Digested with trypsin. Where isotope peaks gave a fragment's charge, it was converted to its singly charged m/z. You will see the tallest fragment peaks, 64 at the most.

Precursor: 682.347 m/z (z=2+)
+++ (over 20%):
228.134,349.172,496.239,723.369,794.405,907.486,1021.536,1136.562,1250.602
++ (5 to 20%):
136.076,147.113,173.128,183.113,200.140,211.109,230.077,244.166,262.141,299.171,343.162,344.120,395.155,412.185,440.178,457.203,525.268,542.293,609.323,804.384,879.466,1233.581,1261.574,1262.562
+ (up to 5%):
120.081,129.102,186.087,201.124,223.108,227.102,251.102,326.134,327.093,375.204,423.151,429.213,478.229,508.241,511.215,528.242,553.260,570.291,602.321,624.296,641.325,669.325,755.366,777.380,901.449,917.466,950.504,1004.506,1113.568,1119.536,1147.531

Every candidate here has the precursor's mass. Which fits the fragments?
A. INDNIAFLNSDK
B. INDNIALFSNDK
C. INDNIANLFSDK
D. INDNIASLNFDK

The answer is C. Series b and y, matched ions: 14 for A, 13 for B, 17 for C and 13 for D.

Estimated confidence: 99%
Peak labels:
- imm. F, 120.081
- y1-H2O, 129.102
- y1, 147.113
- internal AN, 186.087
- a2, 200.140
- b2-NH3, 211.109
- b2, 228.134
- internal ND, 230.077
- y2, 262.141
- internal NIA, 299.171
- b3-NH3, 326.134
- b3, 343.162
- internal NDN, 344.120
- y3, 349.172
- internal NLF, 375.204
- a4, 429.213
- b4-NH3, 440.178
- b4, 457.203
- y4-H2O, 478.229
- y4, 496.239
- a5, 542.293
- b5-NH3, 553.260
- b5, 570.291
- y5, 609.323
- b6-NH3, 624.296
- b6, 641.325
- y6, 723.369
- b7, 755.366
- y7-NH3, 777.380
- y7, 794.405
- y8, 907.486
- y9-NH3, 1004.506
- y9, 1021.536
- y10-NH3, 1119.536
- y10, 1136.562
- y11-NH3, 1233.581
- y11, 1250.602